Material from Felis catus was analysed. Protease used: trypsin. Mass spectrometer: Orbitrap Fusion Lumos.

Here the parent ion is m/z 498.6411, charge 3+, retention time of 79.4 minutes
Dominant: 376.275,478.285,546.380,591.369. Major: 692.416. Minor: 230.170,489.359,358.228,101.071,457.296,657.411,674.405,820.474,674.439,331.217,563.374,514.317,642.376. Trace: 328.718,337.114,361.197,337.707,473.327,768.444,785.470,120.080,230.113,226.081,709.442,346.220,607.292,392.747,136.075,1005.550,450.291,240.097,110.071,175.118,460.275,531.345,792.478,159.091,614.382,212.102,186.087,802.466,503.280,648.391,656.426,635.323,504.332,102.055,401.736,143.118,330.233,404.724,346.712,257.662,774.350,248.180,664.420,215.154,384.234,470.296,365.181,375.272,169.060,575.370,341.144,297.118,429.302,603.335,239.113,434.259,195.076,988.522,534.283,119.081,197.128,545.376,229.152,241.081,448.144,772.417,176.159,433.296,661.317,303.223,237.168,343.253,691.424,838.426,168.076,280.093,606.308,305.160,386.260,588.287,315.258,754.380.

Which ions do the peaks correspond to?
y1 +K[+229.1629] 376.275 | y2 +I 489.359 | y3 +G 546.380 | y4 +Q 674.439 | b1 +[+229.1629]-T 331.217 | b2 +F 478.285 | b3 +I 591.369 | b4 +T 692.416 | b5 +Q 820.474 | b7 +QG 1005.550 | y4-H2O 656.426 | y4-NH3 657.411 | y5-NH3 785.470 | b2-H2O 460.275 | b4-H2O 674.405 | b5-H2O 802.466 | b7-NH3 988.522 | a1 303.223 | a2 450.291 | a3 563.374 | a4 664.420 | a5 792.478 | int QG 186.087 | int TQ-H2O 212.102 | int TQ 230.113 | imm. Q 101.071 | imm. F 120.080 | tag ion 230.170

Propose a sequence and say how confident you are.
[+229.1629]-TFITQQGIK[+229.1629], probability 0.99

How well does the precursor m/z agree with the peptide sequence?
The theoretical value, m/z 498.6412, yields a relative error of -0.3 ppm.